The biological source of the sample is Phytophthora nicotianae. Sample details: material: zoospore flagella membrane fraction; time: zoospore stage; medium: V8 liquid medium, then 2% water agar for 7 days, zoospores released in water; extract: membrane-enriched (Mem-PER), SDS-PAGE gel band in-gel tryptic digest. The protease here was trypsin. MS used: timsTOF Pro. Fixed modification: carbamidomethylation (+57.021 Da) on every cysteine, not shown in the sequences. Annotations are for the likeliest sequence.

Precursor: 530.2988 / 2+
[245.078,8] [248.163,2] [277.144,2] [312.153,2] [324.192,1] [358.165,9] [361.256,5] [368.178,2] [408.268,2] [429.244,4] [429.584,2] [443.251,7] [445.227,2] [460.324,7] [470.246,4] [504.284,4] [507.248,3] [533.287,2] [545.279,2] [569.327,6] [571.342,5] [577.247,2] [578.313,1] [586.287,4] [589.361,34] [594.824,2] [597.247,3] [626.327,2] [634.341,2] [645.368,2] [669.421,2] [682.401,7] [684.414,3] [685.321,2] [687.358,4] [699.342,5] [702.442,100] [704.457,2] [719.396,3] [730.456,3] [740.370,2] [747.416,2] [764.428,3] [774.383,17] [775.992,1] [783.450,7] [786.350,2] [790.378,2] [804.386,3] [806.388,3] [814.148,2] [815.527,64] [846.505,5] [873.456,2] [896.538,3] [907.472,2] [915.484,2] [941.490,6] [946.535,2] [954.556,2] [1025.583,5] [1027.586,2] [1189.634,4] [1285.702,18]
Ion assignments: b2+ (245.08) | y2+ (248.16) | b3+ (358.17) | y7++ (408.27) | int(EVLT) (443.25) | y4+ (460.32) | y5-H2O+ (571.34) | y5+ (589.36) | y6+ (702.44) | y7+ (815.53)
Leading candidate: DEIIEVLTK
Estimated probability: 0.99
Not ruled out: none
Molecular formula: C47H82N10O17
Intensity explained: 56%
Bond coverage: 5 of 8
Likely interfering peptide: FGVPYELTIVSAHR [z=3] - y4+ (470.25) | y6+ (682.40) | y7+ (783.45) | y8+ (896.54) | y9+ (1025.58) | y11+ (1285.70)